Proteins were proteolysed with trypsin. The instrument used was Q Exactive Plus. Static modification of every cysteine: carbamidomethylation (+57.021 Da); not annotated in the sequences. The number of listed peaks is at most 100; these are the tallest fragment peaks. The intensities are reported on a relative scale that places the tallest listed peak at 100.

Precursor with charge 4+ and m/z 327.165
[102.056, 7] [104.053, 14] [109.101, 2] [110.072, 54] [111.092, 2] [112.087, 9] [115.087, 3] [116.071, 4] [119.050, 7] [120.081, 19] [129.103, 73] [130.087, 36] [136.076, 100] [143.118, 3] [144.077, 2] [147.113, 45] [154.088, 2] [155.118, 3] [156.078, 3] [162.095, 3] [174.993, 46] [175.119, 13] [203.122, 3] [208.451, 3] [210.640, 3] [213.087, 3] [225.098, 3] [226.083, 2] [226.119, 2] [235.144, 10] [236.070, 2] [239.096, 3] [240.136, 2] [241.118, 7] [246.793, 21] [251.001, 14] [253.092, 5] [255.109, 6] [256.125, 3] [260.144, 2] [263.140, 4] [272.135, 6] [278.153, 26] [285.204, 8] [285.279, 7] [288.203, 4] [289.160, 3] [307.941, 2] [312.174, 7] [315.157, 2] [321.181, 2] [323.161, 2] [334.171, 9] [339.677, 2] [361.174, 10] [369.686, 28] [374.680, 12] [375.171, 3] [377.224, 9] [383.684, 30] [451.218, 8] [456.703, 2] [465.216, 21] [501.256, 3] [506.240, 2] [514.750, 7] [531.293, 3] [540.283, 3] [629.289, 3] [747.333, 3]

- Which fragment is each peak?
  104.053 → imm M
110.072 → imm H
112.087 → imm R-17
129.103 → y(1)-18
130.087 → y(1)-17
136.076 → imm Y
147.113 → y(1)
225.098 → internal DH-28
235.144 → internal YV-28
253.092 → internal DH
255.109 → b(2)-17
256.125 → b(6)^3
260.144 → y(2)-18
263.140 → internal YV
272.135 → b(2)
278.153 → y(2)
285.204 → internal RK
315.157 → b(5)^2
374.680 → b(6)-18^2
375.171 → b(6)-17^2
377.224 → y(3)
383.684 → b(6)^2
456.703 → b(7)-17^2
465.216 → b(7)^2
506.240 → b(8)-17^2
514.750 → b(8)^2
540.283 → y(4)

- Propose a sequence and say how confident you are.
  DRKNDHYVMK, secure

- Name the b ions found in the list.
  b2, b5, b6, b7 and b8.

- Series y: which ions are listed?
  y1, y2, y3 and y4.

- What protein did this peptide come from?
  non-specific serine/threonine protein kinase (PF3D7_0719200, C0H4N8), residues 23 to 32.

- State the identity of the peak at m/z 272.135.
  Peak m/z 272.135 -> b(2): the first 2 residues (DR), charge 1+.